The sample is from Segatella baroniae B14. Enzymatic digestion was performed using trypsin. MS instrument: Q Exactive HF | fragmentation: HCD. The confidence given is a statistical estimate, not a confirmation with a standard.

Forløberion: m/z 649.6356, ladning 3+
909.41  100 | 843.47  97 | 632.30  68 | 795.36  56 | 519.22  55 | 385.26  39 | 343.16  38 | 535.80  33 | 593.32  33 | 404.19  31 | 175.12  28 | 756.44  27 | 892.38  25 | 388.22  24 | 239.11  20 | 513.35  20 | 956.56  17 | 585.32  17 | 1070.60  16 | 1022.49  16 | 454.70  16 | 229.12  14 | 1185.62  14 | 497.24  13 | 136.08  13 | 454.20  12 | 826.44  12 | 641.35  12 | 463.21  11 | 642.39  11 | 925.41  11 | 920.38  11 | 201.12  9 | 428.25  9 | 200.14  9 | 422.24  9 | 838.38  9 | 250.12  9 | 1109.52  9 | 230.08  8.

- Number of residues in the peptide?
  The peptide has 17 residues.

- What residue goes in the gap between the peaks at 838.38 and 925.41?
  The separation is 87.03, consistent with serine (S) at residue mass 87.03.

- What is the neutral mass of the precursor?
  The m/z less the proton mass (1.00728), all multiplied by 3, is 1945.885 Da.

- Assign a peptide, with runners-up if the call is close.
  THKDNAGNSLNYIDNDR
Posterior probability: 0.99
Could also be: none

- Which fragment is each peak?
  {"y1+ +R": 175.12, "y3+ +ND": 404.19, "y4+ +D": 519.22, "y5+ +I": 632.30, "y6+ +Y": 795.36, "y7+ +N": 909.41, "y8+ +L": 1022.49, "y9+ +S": 1109.52, "b2+ +TH": 239.11, "b8+": 838.38, "b9+ +S": 925.41, "b9++": 463.21, "y7-NH3+": 892.38, "b9-H2O++": 454.20, "b9-NH3++": 454.70, "internal SL": 201.12, "internal DN": 230.08, "immonium Y": 136.08}
Probably co-isolated: IDNLSNEKPLR (2+, m/z 649.86): b2+ 229.12, b3+ 343.16, y3+ 385.26, y4+ 513.35, y5+ 642.39, y6+ 756.44, y7+ 843.47, y8+ 956.56, y9+ 1070.60, y10+ 1185.62